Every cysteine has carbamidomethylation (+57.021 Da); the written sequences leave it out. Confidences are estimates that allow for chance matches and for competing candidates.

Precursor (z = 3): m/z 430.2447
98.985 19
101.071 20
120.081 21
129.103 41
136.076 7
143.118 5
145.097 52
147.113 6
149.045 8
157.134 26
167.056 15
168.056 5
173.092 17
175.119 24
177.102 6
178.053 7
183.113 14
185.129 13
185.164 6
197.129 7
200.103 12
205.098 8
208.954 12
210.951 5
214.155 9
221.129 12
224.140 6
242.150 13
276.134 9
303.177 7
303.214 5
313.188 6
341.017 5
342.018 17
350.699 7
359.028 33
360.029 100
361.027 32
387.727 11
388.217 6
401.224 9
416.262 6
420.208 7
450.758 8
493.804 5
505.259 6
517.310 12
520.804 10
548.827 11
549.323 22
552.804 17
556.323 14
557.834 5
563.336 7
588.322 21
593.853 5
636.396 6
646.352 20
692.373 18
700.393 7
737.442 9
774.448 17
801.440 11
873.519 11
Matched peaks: 175.119 y1+ +R; 303.214 y2+ +K; 563.336 y4+ +LM[Oxidation]; 700.393 y5+ +H; 350.699 y5++; 801.440 y6+ +T; 401.224 y6++; 450.758 y7++ +V; 552.804 y9++ +GF; 588.322 y10++ +A; 185.129 b2+ +IA; 242.150 b3+ +G; 636.396 y5-CH4SO+; 737.442 y6-CH4SO+; 520.804 y9-CH4SO++; 556.323 y10-CH4SO++; 224.140 b3-H2O+; 157.134 a2+; 214.155 a3+; 276.134 internal AGF; 120.081 immonium F
Call: IAGFVTHLM[Oxidation]KR, 99%
Modifications: oxidation on M9; Formula: C58H97N17O14S; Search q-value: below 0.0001; Source protein: 40S ribosomal protein S17 (Esi_0035_0049, D7FYT5); Organism: Ectocarpus siliculosus; Precursor neutral mass: 1287.712 Da; Order not fixed by the main ion series: L8-M9
Further peaks fit a co-eluting peptide: TAQLVKETLQR, 3+, precursor 429.59. Ions: 173.092 b2+; 303.177 y2+; 416.262 y3+; 517.310 y4+; 646.352 y5+; 774.448 y6+; 873.519 y7+

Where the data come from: The sample analysed here came from Ectocarpus siliculosus. Proteins were proteolysed with trypsin. Instrument: Q Exactive HF-X (fragmentation by HCD).